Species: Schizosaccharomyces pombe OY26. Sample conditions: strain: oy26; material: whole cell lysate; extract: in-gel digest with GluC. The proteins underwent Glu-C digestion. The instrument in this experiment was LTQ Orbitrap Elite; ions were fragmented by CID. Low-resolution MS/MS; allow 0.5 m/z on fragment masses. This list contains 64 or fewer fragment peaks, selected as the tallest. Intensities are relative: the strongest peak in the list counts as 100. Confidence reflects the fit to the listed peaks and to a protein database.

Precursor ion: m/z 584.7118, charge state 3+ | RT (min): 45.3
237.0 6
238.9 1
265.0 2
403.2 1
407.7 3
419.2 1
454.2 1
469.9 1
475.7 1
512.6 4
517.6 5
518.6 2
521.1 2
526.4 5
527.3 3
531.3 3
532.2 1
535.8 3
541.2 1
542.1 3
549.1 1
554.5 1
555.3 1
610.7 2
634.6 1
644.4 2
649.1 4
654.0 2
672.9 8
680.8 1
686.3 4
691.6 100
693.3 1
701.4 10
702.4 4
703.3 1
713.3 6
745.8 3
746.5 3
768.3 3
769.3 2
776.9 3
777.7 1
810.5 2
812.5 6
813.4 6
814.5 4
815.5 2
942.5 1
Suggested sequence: KAQKLIQKLGLKRVE (confident)
Molecular formula: C79H146N24O20
Theoretical neutral mass: 1751.1145 Da
Backbone bonds with an ion: 6 of 14
Source protein: Nascent polypeptide-associated complex subunit alpha (egd2, P87147)
Measured neutral mass: 1751.114 Da
Ion assignments:
| m/z | ion |
|---|---|
| 531.3 | y4 |
| 701.4 | y6 |
| 407.7 | y7++ |
| 649.1 | y11++ |
| 776.9 | y13++ |
| 812.5 | y14++ |
| 526.4 | b9++ |
| 532.2 | y4 isotope |
| 702.4 | y6 isotope |